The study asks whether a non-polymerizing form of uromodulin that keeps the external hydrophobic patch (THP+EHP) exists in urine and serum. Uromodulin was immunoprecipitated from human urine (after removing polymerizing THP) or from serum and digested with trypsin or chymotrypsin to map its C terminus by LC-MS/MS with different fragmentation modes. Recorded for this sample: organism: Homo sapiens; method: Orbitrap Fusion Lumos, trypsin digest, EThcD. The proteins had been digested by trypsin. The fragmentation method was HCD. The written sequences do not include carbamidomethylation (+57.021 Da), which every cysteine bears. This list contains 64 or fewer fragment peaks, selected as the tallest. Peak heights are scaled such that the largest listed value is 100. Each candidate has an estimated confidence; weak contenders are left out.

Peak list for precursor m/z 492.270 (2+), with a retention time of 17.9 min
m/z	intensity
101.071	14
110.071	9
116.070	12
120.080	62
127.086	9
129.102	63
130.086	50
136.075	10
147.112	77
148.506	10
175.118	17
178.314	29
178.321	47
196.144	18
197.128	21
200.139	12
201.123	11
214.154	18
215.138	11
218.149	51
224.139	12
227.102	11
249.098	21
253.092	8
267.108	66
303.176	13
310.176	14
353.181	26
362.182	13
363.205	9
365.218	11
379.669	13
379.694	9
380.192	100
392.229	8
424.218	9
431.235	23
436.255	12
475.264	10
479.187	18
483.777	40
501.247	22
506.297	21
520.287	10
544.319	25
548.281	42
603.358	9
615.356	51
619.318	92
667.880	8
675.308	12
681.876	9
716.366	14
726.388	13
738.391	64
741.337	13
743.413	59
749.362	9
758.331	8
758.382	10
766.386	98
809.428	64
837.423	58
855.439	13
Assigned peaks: y1 +K at 147.112, y2 +A at 218.149, y3 +F at 365.218, y4 +A at 436.255, b4 at 548.281, b5 +A at 619.318, b6 +F at 766.386, b7 +A at 837.423, y1-H2O at 129.102, y1-NH3 at 130.086, y2-H2O at 200.139, y2-NH3 at 201.123, b6-NH3 at 749.362, a4 at 520.287, a6 at 738.391, a7 at 809.428, immonium F at 120.080, immonium Y at 136.075
Proposed sequence: RYVEAFAK (confident)
Backbone bonds with an ion: 4 of 7
Neutral mass: 982.525 Da
Residues the ladder does not order: R1-E4